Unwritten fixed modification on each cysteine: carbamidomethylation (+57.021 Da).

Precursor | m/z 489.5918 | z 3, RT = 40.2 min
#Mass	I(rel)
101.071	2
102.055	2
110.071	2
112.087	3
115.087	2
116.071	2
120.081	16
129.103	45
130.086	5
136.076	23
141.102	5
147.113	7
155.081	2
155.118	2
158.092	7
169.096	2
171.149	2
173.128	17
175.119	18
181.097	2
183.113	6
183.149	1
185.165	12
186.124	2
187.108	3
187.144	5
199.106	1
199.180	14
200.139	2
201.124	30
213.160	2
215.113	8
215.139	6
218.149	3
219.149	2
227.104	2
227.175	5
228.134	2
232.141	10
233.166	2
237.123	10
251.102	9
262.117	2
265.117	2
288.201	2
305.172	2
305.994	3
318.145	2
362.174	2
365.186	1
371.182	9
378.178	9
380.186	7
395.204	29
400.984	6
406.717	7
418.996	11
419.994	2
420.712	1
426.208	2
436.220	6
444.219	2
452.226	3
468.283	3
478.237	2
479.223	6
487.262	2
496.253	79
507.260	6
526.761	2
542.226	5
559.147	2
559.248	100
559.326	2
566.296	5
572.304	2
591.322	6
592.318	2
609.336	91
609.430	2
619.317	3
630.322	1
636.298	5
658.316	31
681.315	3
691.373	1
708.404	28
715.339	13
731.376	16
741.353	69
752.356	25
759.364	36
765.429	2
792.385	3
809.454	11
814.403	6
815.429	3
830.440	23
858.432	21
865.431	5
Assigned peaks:
175.119  y1 +R
232.141  y2 +G
395.204  y3 +Y
496.253  y4 +T
609.336  y5 +I
305.172  y5++
708.404  y6 +V
809.454  y7 +T
444.219  b4
559.248  b5 +D
658.316  b6 +V
759.364  b7 +T
380.186  b7++
858.432  b8 +V
158.092  y1-NH3
215.113  y2-NH3
378.178  y3-NH3
478.237  y4-H2O
479.223  y4-NH3
691.373  y6-NH3
426.208  b4-H2O
542.226  b5-NH3
741.353  b7-H2O
371.182  b7-H2O++
420.712  b8-H2O++
630.322  a6
830.440  a8
173.128  int(VT-CO)
183.113  int(VT-H2O)
185.165  int(VI-CO)
187.144  int(IT-CO)
201.124  int(VT)
213.160  int(VI)
215.139  int(IT)
237.123  int(TY-CO)
265.117  int(TY)
102.055  imm. E
112.087  imm. R-NH3
136.076  imm. Y
Candidates:
* REGTDVTVITYGR [99%]
Molecular formula: C62H103N19O22 | Calculated monoisotopic mass: 1465.7525 Da | Mass error: +0.7 ppm | Backbone bonds with an ion: 9 of 12 | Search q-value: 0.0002 | From protein: Acetoin dehydrogenase E1 component (TPP-dependent beta subunit) (acoB, Q18CC3) | Organism: Clostridioides difficile | Measured neutral mass: 1465.754 Da | Order taken from the database: R1-T4

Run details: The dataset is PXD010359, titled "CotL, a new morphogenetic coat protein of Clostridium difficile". The sample was prepared from Clostridioides difficile 630. Sample details: strain: 630; material: spores; extract: total spore proteins, urea 8 M. The protein sample was treated with trypsin for digestion. Which instrument and fragmentation? Q Exactive HF and HCD.